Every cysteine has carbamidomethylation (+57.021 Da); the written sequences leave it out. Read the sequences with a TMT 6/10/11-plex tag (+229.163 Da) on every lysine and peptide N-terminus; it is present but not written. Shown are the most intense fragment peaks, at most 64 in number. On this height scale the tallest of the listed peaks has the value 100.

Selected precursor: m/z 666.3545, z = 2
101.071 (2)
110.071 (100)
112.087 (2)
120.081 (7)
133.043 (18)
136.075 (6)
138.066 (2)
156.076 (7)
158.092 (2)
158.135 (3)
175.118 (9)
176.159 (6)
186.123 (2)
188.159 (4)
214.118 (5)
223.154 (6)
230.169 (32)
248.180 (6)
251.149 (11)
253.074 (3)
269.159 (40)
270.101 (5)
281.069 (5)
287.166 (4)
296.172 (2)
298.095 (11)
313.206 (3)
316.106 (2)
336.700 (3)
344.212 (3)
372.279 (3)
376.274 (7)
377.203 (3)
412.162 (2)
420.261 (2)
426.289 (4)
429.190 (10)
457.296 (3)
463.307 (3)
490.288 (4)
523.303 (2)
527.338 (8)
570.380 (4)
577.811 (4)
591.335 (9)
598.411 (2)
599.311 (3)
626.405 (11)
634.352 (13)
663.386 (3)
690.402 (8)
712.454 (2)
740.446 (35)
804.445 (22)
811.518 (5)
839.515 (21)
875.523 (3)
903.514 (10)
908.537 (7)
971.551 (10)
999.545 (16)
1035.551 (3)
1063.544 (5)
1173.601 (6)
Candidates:
#1 M[Oxidation]LTVNVCHL 99%
PTMs: oxidation on M1
Precursor mass error: +0.3 ppm
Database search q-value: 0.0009
From protein: Fibronectin type-III domain-containing protein (NEMVEDRAFT_v1g242265, A7S1W3)
Protein's organism: Nematostella vectensis
Observed mass: 1330.694 Da
Termini: one end was not made by the enzyme
Ions assigned: imm H (110.071), imm C(cam) (133.043), intact tag (230.169), y2-H2O (251.149), y2 (269.159), b1 (377.203), b2-CH4SO (426.289), y3 (429.190), b2 (490.288), b3-CH4SO (527.338), b3 (591.335), b4-CH4SO (626.405), precursor-CH4SO++ (634.352), b4 (690.402), b5-CH4SO (740.446), b5 (804.445), b6-CH4SO (839.515), a6 (875.523), b6 (903.514), b7-CH4SO (999.545), a7 (1035.551), b7 (1063.544)

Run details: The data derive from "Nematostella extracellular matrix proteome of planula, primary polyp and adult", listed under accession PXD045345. organism=Nematostella vectensis. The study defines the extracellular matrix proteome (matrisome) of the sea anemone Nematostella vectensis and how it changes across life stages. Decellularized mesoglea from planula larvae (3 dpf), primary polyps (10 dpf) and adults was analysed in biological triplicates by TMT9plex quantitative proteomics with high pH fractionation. Sample conditions: material: decellularized mesoglea (extracellular matrix). Protein digestion was performed with trypsin. Instrument | Q Exactive.